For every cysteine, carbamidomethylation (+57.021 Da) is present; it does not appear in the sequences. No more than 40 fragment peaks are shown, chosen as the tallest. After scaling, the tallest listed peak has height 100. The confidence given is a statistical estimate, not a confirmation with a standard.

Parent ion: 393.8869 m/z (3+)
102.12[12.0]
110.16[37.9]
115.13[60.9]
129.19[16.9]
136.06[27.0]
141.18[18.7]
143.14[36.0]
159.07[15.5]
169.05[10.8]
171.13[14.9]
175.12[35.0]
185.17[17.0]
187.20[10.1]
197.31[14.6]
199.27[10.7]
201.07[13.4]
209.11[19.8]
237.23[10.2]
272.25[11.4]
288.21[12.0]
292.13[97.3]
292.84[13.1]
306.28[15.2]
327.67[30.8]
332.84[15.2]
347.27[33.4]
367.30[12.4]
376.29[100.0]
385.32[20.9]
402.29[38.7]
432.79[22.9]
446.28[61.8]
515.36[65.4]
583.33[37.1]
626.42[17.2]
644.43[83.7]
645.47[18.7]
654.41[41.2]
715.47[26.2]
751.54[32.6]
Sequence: ESVLPAHVTAR 0.99
Formula: C51H86N16O16; Calculated mass: 1178.6408 Da; Precursor mass error: -1.6 ppm; Precursor neutral mass: 1178.639 Da; Stretches of unproven order: E1-V3, T9-A10
Identified fragments: [(102.12, "a1"), (110.16, "H immonium"), (175.12, "y1"), (288.21, "a3"), (292.13, "y5^2"), (327.67, "y6^2"), (347.27, "y3"), (376.29, "y7^2"), (432.79, "y8^2"), (446.28, "y4"), (583.33, "y5"), (654.41, "y6"), (751.54, "y7")]

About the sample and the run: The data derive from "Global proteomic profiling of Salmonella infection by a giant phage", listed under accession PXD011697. The sample: organism: Salmonella enterica serovar Typhimurium; material: cells; medium: M9CA medium with glucose. Protein digestion was performed with trypsin. Analysis was carried out on Orbitrap Fusion Lumos. The fragment scans are low resolution (about ±0.5 m/z).